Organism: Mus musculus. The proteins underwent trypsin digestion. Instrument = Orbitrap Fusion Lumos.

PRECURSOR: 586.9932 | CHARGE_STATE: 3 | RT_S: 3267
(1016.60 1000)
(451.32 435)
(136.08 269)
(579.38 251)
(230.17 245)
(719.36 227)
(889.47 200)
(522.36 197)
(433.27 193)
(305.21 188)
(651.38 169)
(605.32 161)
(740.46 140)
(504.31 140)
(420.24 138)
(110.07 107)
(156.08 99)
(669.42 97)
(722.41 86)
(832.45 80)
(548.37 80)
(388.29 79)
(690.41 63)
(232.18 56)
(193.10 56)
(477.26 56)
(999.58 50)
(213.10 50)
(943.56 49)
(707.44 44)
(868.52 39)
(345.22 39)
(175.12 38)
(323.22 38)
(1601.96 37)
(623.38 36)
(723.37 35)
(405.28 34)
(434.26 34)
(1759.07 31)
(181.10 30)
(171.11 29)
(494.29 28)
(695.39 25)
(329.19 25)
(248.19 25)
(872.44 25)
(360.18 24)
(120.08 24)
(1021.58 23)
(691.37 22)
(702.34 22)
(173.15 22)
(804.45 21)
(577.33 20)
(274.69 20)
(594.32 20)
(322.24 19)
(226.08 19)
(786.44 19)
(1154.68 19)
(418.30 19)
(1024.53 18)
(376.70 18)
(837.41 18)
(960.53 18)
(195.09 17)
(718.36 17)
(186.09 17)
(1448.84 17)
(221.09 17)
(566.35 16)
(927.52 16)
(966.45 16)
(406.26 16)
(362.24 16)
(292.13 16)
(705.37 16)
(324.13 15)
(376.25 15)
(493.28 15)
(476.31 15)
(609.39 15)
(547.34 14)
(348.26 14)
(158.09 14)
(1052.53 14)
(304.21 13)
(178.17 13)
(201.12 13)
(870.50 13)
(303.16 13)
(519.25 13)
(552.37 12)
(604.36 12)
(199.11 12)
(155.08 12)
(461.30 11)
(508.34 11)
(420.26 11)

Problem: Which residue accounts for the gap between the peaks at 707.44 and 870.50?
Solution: The difference is 163.06, which corresponds to tyrosine (Y), residue mass 163.06.

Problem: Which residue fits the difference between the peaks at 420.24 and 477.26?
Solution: Taking the difference yields 57.02, in agreement with glycine (G), residue mass 57.02.

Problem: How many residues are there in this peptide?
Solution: 11 residues long.

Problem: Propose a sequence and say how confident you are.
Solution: [TMTpro]-N[Deamidated]GQNLGYQGAK[TMTpro] (0.99)

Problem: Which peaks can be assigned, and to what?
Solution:
136.08,Y immonium
305.21,whole tag
420.24,b1
451.32,y1
477.26,b2
522.36,y2
577.33,a3
579.38,y3
605.32,b3
690.41,y4-NH3
691.37,a4
702.34,b4-NH3
707.44,y4
719.36,b4
804.45,a5
832.45,b5
870.50,y5
872.44,b6-NH3
889.47,b6
927.52,y6
1024.53,a7
1052.53,b7

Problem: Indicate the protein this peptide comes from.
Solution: Protein-glucosylgalactosylhydroxylysine glucosidase (Pgghg, Q8BP56), residues 334 to 344.

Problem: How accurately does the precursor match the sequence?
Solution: Taking 586.9925 as the calculated m/z, the error equals +1.2 ppm.

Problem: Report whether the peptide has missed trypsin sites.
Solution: No site was missed.

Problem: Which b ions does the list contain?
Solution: b1, b2, b3, b4, b5, b6 and b7.